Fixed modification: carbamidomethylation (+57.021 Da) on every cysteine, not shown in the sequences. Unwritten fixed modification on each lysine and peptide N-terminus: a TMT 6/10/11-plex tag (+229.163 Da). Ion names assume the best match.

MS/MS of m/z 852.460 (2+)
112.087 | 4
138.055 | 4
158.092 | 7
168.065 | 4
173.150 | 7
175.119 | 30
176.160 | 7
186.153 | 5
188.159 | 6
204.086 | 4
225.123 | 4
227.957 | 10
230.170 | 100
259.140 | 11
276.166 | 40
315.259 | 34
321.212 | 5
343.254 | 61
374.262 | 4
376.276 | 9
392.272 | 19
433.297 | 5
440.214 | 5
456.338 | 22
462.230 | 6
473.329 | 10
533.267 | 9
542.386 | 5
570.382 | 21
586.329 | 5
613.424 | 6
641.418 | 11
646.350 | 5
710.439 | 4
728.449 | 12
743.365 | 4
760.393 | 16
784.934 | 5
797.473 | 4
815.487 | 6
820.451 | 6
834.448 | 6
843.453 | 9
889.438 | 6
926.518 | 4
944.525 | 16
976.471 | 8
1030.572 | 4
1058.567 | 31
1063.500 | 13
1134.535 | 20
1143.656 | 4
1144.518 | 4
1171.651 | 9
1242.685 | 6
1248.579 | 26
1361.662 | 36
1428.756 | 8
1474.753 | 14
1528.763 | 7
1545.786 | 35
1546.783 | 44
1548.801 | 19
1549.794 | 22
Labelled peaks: 175.119 is y1+ +R, 276.166 is y2+ +T, 462.230 is y4+ +GE, 533.267 is y5+ +A, 646.350 is y6+ +L, 760.393 is y7+ +N, 889.438 is y8+ +E, 976.471 is y9+ +S, 1063.500 is y10+ +S, 1134.535 is y11+ +A, 1248.579 is y12+ +N, 1361.662 is y13+ +L, 343.254 is b1+ +L, 456.338 is b2+ +L, 570.382 is b3+ +N, 641.418 is b4+ +A, 728.449 is b5+ +S, 815.487 is b6+ +S, 944.525 is b7+ +E, 1058.567 is b8+ +N, 1171.651 is b9+ +L, 1242.685 is b10+ +A, 1428.756 is b12+ +GE, 158.092 is y1-NH3+, 259.140 is y2-NH3+, 743.365 is y7-NH3+, 710.439 is b5-H2O+, 797.473 is b6-H2O+, 926.518 is b7-H2O+, 315.259 is a1+, 542.386 is a3+, 613.424 is a4+, 1030.572 is a8+, 1143.656 is a9+, 843.453 is precursor-H2O++, 112.087 is imm R-NH3, 230.170 is cleaved tag
Ranked matches:
  LLNASSENLAGETR [firm, 99%]
Formula: C68[13C]4H123N20[15N]O26; Matched intensity: 69%; Bonds covered: 12 of 13; Species: Drosophila melanogaster; Measured neutral mass: 1702.905 Da; Order not fixed by the main ion series: G11-E12

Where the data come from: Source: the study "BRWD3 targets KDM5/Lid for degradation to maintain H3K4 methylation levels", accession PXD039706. Source organism: Drosophila melanogaster. Experimental condition: material: embryos; time: 18-24 h after egg laying; extract: anti-HA immunoprecipitation; mixed conditions: BRWD3-HA IP and Oregon-R control IP, 3 replicates each. Digest: trypsin. For these measurements the instrument was Orbitrap Fusion and fragmentation was done by HCD.